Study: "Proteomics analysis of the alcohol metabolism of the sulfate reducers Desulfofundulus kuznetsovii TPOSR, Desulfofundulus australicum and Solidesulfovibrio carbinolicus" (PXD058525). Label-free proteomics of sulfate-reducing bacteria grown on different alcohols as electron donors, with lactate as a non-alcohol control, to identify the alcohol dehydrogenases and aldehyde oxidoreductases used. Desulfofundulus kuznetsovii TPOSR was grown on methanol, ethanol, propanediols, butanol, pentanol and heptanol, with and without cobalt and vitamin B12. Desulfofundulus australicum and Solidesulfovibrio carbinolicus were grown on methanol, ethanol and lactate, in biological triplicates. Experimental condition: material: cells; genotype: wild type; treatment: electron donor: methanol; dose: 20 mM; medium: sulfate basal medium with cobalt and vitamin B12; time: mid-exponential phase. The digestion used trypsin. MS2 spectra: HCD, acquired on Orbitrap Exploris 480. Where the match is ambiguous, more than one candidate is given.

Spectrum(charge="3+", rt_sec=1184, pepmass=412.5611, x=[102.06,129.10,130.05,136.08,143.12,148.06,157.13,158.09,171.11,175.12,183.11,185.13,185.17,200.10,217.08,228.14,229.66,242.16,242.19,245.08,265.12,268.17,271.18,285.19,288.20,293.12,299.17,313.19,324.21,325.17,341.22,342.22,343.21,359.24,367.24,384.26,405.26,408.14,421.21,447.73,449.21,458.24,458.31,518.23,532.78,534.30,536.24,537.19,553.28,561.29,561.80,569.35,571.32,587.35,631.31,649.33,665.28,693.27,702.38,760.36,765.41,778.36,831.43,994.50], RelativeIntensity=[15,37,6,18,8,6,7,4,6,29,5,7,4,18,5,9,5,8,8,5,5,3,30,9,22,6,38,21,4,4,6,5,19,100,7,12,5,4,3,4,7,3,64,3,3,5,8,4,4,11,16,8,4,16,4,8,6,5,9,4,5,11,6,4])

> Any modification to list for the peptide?
Negative.

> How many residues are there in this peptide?
It has 10 residues.

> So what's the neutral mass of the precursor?
In daltons, 1234.661, from (m/z − 1.00728) × 3.

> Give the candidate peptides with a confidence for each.
* KIYEEEGVIR [0.90]

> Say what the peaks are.
y1	175.12
y2	288.20
y6	702.38
y7	831.43
y8	994.50
b2	242.19
b3	405.26
b4	534.30
y1-NH3	158.09
y2-NH3	271.18
immonium E	102.06
immonium Y	136.08
Likely also present: LGGLEGHLDPAR/3 at m/z 412.22, with b2 171.11, b3 228.14, b4 341.22, y3 343.21, y4 458.24, y5 571.32, y7 765.41